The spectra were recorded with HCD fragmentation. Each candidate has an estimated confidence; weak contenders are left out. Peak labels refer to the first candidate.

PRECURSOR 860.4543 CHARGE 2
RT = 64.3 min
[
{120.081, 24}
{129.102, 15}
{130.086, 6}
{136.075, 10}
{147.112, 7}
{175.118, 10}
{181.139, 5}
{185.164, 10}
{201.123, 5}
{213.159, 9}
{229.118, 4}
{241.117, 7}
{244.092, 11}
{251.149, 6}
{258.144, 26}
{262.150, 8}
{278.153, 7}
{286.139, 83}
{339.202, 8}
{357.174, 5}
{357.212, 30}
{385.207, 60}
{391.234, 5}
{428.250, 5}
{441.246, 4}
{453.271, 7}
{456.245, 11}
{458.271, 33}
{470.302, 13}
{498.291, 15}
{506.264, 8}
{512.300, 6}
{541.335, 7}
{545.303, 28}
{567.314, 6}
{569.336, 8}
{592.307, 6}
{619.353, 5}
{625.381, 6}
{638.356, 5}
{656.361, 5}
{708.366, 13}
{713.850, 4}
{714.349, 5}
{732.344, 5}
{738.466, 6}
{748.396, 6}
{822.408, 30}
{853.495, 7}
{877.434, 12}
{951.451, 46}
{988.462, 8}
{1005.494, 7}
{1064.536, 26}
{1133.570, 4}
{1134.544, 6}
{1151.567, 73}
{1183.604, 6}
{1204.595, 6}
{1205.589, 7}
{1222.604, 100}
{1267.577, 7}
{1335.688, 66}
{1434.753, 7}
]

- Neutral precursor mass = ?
  Applying (m/z − 1.00728) × 2 yields 1718.894 Da.

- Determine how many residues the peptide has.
  16 residues in total.

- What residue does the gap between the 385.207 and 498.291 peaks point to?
  Taking the difference yields 113.084, in agreement with leucine or isoleucine (L/I), residue mass 113.084.

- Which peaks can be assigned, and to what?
  136.075 imm Y
175.118 y1+
185.164 LV-CO internal
201.123 SL internal
213.159 LV internal
244.092 EN internal
258.144 a3+
262.150 y2+
286.139 b3+
357.174 LEN internal
357.212 a4+
385.207 b4+
441.246 y4-NH3+
458.271 y4+
498.291 b5+
545.303 y5+
638.356 b7-H2O+
656.361 b7+
708.366 y6+
822.408 y7+
951.451 y8+
1064.536 y9+
1134.544 y10-NH3+
1151.567 y10+
1204.595 y11-H2O+
1205.589 y11-H2O+ isotope
1222.604 y11+
1335.688 y12+
1434.753 y13+

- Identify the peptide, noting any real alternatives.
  {"N(deam)GLVIASLENYSPVSR": 0.90}

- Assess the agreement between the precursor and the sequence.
  Computed m/z 860.4492, giving +5.9 ppm error.

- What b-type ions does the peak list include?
  b3, b4, b5 and b7.

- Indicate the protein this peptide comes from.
  Cytochrome b-c1 complex subunit 2, mitochondrial (UQCRC2, P22695), residues 45 to 60.